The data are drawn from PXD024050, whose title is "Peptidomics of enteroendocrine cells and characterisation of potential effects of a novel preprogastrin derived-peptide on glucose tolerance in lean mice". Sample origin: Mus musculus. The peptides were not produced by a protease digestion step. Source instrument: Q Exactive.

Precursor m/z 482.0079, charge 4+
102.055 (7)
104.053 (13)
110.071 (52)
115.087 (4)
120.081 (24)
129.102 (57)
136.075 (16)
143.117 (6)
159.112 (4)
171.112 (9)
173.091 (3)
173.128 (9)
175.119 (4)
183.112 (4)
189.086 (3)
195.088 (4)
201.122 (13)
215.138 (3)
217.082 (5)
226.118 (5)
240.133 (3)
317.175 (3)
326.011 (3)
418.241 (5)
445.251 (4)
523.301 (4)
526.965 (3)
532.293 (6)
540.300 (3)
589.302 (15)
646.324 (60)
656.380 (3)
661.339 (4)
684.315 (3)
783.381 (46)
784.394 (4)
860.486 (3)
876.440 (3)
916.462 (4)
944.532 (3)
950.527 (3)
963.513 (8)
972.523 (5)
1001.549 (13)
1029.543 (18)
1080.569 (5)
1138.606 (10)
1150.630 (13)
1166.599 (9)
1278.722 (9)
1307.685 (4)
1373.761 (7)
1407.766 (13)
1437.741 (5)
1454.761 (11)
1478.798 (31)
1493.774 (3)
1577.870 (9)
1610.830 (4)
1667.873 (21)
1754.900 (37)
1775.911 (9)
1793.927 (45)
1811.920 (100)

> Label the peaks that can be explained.
445.251 is y5, 589.302 is y7, 646.324 is y8, 783.381 is y9, 1307.685 is y14, 1454.761 is y15, 1610.830 is y17, 1667.873 is y18, 1754.900 is y19, 1811.920 is y20, 171.112 is b2, 1029.543 is b11, 1437.741 is y15-NH3, 1793.927 is y20-H2O, 240.133 is b3-H2O, 143.117 is a2, 1001.549 is a11, 173.128 is internal SI-CO, 183.112 is internal SI-H2O, 195.088 is internal HG, 201.122 is internal SI, 110.071 is immonium H, 120.081 is immonium F

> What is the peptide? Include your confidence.
IGSGGVFRAPSIHGGSGGRGV
ID confidence: very high